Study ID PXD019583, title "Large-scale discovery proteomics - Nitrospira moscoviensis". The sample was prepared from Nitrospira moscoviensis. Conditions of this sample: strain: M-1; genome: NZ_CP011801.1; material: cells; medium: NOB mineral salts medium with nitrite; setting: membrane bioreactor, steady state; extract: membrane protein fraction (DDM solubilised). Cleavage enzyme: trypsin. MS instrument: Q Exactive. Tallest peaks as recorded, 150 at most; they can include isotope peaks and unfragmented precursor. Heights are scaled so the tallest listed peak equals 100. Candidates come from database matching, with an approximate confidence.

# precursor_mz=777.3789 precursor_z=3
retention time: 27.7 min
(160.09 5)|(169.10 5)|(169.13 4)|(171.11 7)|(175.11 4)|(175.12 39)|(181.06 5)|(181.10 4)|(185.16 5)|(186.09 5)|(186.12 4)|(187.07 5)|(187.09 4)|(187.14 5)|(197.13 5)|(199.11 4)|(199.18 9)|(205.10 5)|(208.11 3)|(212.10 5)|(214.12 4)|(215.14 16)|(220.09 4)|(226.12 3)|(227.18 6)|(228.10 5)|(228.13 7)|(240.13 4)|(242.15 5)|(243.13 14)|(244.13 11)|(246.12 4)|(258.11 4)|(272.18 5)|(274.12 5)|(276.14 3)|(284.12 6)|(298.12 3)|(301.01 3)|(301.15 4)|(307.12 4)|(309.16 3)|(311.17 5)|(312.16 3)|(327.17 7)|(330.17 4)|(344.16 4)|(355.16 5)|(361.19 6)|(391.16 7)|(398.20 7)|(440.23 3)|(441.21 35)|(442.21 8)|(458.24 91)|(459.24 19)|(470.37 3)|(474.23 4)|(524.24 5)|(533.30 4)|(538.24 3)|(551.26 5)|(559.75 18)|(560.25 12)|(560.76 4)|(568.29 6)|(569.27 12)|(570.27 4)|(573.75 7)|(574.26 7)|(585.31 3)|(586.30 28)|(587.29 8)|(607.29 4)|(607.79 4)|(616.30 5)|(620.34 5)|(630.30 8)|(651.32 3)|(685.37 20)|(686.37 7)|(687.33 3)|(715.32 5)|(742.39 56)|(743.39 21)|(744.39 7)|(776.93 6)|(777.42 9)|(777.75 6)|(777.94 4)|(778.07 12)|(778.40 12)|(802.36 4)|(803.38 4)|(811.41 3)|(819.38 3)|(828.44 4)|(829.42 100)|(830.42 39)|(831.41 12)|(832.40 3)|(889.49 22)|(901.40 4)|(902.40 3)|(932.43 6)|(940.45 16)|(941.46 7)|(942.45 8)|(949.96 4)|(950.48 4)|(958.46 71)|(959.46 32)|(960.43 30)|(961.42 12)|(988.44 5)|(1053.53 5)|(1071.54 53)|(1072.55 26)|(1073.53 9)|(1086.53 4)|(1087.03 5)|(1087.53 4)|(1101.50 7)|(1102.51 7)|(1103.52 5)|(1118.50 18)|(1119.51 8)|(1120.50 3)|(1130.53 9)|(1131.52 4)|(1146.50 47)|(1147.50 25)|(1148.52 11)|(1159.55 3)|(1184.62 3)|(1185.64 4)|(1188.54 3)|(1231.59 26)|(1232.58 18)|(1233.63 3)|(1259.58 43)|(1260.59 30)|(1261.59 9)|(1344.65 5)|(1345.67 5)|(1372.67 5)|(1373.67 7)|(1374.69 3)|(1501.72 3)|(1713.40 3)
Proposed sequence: ASSWQDREWIIESGVQPGER, very strong, 99%
Modified residues: none; Formula: C101H152N30O34; Calculated monoisotopic mass: 2329.1087 Da; Cleavages seen: 13 of 19; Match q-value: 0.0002; Protein: RND efflux system, membrane fusion protein (NITMOv2_0024, A0A0K2G6A9); Position in protein: 343-362; Neutral mass: 2329.115 Da
Fragment assignments: y1 175.12 | y3 361.19 | y3 2+ 181.10 | y4 458.24 | y5 586.30 | y6 685.37 | y7 742.39 | y8 829.42 | y9 958.46 | y10 1071.54 | y11 1184.62 | y14 2+ 828.44 | y18 2+ 1086.53 | b8 960.43 | b9 1146.50 | b9 2+ 573.75 | b10 1259.58 | b10 2+ 630.30 | b11 1372.67 | b12 1501.72 | y3-NH3 344.16 | y4-H2O 440.23 | y4-NH3 441.21 | y5-H2O 568.29 | y5-NH3 569.27 | y8-H2O 811.41 | y9-H2O 940.45 | y10-H2O 1053.53 | b3-H2O 228.10 | a8 932.43 | a9 1118.50 | a10 1231.59 | int GE 187.07 | int II-CO 199.18 | int IE-CO 215.14 | int QP 226.12 | int II 227.18 | int VQ 228.13 | int IE 243.13 | int SGV 244.13 | int SW-CO 246.12 | int SW 274.12 | int PGE 284.12 | int IES-H2O 312.16 | int IES 330.17 | int REWI 585.31 | y4-NH3 isotope 442.21 | y4 isotope 459.24 | y5-NH3 isotope 570.27 | b9 2+ isotope 574.26 | y6 isotope 686.37 | y7 isotope 743.39 | y7 2nd isotope 744.39 | y8 isotope 830.42 | y9-H2O isotope 941.46 | y9 isotope 959.46 | b8 isotope 961.42 | y10 isotope 1072.55 | y18 2+ isotope 1087.03 | y18 2+ 2nd isotope 1087.53 | a9 isotope 1119.51 | a9 2nd isotope 1120.50 | b9 isotope 1147.50 | b10 isotope 1260.59 | b10 2nd isotope 1261.59 | b11 isotope 1373.67